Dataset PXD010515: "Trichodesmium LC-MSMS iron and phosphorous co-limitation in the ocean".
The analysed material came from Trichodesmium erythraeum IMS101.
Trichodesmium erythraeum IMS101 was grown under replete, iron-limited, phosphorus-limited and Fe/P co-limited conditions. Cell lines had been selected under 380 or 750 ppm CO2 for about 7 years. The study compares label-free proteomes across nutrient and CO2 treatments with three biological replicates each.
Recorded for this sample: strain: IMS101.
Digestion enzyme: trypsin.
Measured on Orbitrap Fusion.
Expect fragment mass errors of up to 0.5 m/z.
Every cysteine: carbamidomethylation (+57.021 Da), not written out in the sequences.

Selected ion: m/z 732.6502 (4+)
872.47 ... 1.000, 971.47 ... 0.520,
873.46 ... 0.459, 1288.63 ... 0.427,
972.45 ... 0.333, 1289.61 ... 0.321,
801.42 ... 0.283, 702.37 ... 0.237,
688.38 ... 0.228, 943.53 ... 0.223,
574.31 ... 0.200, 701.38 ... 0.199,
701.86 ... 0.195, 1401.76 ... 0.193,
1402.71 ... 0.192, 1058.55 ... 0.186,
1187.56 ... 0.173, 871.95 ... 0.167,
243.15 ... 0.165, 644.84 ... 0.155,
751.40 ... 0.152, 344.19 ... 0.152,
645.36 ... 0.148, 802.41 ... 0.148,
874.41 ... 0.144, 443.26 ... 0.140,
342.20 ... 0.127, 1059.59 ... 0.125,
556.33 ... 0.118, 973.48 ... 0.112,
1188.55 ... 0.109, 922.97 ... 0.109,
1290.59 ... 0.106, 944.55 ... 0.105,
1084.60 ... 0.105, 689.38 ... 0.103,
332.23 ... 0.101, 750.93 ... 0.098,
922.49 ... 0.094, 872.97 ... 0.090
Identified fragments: y(3) = 332.23, y(4)-H2O = 443.26, b(5)-NH3 or y(5)-H2O = 556.33, y(5) = 574.31, y(12)++ = 644.84, b(6) = 688.38, b(6) M+1 = 689.38, y(13)++ = 701.38, y(6) = 702.37, y(14)++ = 751.40, b(7) = 801.42, b(7) M+1 = 802.41, y(17)++ = 871.95, y(8) or b(8) = 872.47, y(18)++ = 922.97, y(9) = 943.53, y(9) M+1 = 944.55, b(9) = 971.47, b(9) M+1 = 972.45, y(10) = 1058.55, y(10) M+1 = 1059.59, b(10) = 1084.60, y(11) = 1187.56, y(11) M+1 = 1188.55, y(12) = 1288.63, y(12) M+1 = 1289.61, y(13) = 1401.76, y(13) M+1 = 1402.71
Candidates:
#1 KAMLEDIAVLTGGQVITEDAGLKLENAK (confidence 99%)
Share of listed intensity explained: 77%
Cleavages seen: 14 of 27
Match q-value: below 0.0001
From protein: Chaperonin GroEL 2 (groEL2, Q10WQ4)
Taxon: Trichodesmium erythraeum
Residues whose order the peaks leave open: K1-D6, A8-V9, G12-Q14, A20-L22, L24-E25, N26-K28